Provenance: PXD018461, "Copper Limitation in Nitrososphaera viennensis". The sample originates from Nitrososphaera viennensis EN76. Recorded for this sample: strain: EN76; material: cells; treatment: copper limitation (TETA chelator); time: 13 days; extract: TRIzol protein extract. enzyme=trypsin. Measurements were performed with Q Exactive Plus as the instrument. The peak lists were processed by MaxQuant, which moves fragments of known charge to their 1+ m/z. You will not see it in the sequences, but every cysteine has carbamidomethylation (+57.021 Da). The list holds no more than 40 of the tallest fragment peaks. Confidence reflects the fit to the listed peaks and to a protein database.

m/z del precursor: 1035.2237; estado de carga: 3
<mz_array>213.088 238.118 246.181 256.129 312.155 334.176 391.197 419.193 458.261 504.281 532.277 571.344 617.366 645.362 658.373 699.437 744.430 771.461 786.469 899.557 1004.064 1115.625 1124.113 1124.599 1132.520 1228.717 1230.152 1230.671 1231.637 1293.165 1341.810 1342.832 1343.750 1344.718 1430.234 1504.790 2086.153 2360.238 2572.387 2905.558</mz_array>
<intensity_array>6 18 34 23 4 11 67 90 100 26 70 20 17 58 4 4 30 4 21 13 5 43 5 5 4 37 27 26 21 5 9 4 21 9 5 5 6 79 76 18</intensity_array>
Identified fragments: y(2) at 246.181 | y(4) at 458.261 | y(5) at 571.344 | y(6) at 699.437 | y(7) at 786.469 | y(8) at 899.557 | y(10) at 1115.625 | y(11) at 1228.717 | y(12) at 1341.810 | y(19) at 2086.153 | y(21) at 2360.238 | y(22)++ at 1230.152 | y(23) at 2572.387 | y(26) at 2905.558 | b(3) at 256.129 | b(4) at 419.193 | b(5) at 532.277 | b(6) at 645.362 | b(7) at 744.430 | b(3)-H2O at 238.118 | a(4) at 391.197 | a(5) at 504.281 | a(6) at 617.366 | int PD at 213.088 | int PDV at 312.155 | int GYI at 334.176
Top hit: PTGYILVNCTLGSEEKIISEISKLPDVK, 99%
PTMs: only the fixed ones; Formula: C138H231N33O45S; Theoretical neutral mass: 3102.6523 Da; Matched intensity: 88%; Protein's organism: Nitrososphaera viennensis; Precursor neutral mass: 3102.649 Da; Order not shown by the fragments: P1-T2, N8-C9, T10-K16, S19-E20, P25-D26, V27-K28